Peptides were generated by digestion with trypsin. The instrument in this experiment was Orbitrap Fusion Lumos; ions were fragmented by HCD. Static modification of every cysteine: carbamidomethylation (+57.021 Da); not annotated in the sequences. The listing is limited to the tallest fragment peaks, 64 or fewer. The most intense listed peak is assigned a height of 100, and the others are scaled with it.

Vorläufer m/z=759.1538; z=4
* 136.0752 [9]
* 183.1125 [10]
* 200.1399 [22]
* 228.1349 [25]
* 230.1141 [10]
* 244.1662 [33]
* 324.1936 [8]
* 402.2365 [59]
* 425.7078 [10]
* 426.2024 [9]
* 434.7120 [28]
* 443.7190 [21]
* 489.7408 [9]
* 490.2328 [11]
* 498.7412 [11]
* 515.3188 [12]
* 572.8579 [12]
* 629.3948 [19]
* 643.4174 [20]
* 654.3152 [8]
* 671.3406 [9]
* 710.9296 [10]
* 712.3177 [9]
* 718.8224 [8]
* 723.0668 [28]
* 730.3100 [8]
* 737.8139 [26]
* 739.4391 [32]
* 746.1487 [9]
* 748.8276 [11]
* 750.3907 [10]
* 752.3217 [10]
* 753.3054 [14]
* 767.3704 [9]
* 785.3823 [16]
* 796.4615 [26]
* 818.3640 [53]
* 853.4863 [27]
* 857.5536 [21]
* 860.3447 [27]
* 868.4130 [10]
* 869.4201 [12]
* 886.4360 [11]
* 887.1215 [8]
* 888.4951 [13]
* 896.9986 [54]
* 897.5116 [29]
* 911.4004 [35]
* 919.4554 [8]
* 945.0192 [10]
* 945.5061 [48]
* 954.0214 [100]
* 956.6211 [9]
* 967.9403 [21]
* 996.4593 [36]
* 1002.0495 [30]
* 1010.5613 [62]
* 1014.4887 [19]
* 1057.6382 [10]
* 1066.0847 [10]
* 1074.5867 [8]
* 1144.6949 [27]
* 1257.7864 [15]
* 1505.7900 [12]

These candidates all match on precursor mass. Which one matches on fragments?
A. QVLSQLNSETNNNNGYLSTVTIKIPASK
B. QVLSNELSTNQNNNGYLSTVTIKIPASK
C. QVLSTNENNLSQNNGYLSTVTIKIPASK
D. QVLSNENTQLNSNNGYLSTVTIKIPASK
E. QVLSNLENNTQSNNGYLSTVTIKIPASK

Answer: D (QVLSNENTQLNSNNGYLSTVTIKIPASK). Counting the matched b and y ions gives 14 for A, 15 for B, 16 for C, 22 for D and 15 for E.

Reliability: 0.99
Fragment matches:
mz,ion
136.0752,imm Y
200.1399,a2
228.1349,b2
230.1141,int(TQ)
324.1936,b3-NH3
402.2365,y4
515.3188,y5
572.8579,y11++
629.3948,y12++
643.4174,y6
654.3152,b6-NH3
671.3406,b6
710.9296,y13++
739.4391,y14++
767.3704,b7-H2O
785.3823,b7
796.4615,y15++
853.4863,y16++
857.5536,y8
868.4130,b8-H2O
886.4360,b8
888.4951,y17-NH3++
896.9986,y17++
945.0192,y18-H2O++
945.5061,y18-NH3++
954.0214,y18++
956.6211,y9
1002.0495,y19-NH3++
1010.5613,y19++
1014.4887,b9
1066.0847,y20-NH3++
1074.5867,y20++
1144.6949,y11
1257.7864,y12